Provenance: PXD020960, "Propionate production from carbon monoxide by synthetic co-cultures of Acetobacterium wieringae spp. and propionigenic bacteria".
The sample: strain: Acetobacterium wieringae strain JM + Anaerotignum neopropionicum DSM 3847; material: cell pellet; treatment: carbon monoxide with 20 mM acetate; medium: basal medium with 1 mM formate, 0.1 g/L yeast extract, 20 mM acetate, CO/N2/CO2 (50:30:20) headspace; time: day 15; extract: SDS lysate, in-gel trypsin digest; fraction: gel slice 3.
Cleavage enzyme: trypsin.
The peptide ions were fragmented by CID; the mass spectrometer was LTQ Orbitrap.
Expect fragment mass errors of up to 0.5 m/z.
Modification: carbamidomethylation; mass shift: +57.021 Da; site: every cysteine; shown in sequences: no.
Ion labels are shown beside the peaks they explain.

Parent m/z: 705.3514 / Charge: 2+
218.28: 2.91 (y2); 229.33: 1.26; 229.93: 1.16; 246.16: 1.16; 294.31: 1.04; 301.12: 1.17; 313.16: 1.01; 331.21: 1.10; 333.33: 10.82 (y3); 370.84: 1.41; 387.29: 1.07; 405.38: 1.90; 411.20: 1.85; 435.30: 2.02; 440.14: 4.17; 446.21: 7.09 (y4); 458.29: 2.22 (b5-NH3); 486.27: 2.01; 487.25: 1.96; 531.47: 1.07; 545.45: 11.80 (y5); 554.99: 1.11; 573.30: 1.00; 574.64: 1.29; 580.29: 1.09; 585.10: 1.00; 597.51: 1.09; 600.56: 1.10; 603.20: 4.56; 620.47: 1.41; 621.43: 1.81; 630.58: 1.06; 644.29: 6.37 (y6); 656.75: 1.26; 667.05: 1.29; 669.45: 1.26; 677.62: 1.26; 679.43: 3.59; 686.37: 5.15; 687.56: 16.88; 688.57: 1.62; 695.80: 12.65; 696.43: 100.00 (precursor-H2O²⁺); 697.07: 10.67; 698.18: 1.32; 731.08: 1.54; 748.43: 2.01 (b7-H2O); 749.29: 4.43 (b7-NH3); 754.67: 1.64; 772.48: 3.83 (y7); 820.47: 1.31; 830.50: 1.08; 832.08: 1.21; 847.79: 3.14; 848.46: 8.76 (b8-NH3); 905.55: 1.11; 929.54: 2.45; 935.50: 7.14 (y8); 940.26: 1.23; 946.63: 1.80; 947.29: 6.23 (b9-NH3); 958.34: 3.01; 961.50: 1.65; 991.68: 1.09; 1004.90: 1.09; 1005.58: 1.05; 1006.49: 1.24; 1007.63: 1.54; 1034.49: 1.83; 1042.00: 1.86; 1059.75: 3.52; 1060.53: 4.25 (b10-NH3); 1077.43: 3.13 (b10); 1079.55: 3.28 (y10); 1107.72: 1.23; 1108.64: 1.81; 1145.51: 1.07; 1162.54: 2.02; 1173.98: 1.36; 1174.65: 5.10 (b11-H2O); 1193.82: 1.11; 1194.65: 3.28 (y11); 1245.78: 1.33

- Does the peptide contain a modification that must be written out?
  No, none to report.

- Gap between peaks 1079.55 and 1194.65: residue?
  gap=115.10; residue=aspartate (D); residue mass=115.03

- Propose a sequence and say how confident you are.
  QSDGSYQVVIDAK
Posterior probability: 99%

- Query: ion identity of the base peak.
  m/z 696.43 is due to precursor-H2O²⁺, that is, the whole peptide after loss of water.

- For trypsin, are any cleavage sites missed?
  No missed cleavages.

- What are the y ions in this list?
  y2, y3, y4, y5, y6, y7, y8, y10 and y11.